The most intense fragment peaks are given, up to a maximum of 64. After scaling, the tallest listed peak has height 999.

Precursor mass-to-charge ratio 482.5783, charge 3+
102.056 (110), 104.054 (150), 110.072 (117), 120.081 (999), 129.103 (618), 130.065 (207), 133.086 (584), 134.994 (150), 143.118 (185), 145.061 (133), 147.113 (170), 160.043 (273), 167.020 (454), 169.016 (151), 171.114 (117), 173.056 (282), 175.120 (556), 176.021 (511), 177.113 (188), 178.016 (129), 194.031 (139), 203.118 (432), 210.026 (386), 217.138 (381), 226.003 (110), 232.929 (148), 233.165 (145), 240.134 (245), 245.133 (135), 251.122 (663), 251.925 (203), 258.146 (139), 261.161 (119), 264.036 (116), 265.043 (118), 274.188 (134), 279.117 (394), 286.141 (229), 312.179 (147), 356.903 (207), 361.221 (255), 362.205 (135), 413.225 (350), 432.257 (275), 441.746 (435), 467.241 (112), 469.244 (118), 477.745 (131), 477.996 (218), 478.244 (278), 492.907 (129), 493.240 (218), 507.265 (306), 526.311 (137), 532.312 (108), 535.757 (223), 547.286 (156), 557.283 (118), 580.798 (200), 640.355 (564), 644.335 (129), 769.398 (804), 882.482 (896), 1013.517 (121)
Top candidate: DGLFMLENLTHR
Assignment confidence: 99%
Runners-up: none in contention
Calculated mass: 1444.7133 Da
Precursor error: -0.1 ppm
Share of listed intensity explained: 39%
Bonds covered: 10 of 11
Order not fixed by the main ion series: D1-G2
Fragment ions:
| m/z | ion |
|---|---|
| 102.06 | imm E |
| 104.05 | imm M |
| 110.07 | imm H |
| 120.08 | imm F |
| 145.06 | a2+ |
| 173.06 | b2+ |
| 175.12 | y1+ |
| 258.15 | a3+ |
| 286.14 | b3+ |
| 312.18 | y2+ |
| 413.23 | y3+ |
| 441.75 | y7++ |
| 507.27 | y8++ |
| 526.31 | y4+ |
| 580.80 | y9++ |
| 640.36 | y5+ |
| 769.40 | y6+ |
| 882.48 | y7+ |
| 1013.52 | y8+ |

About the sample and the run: Protease: trypsin. Acquisition was done on Q Exactive.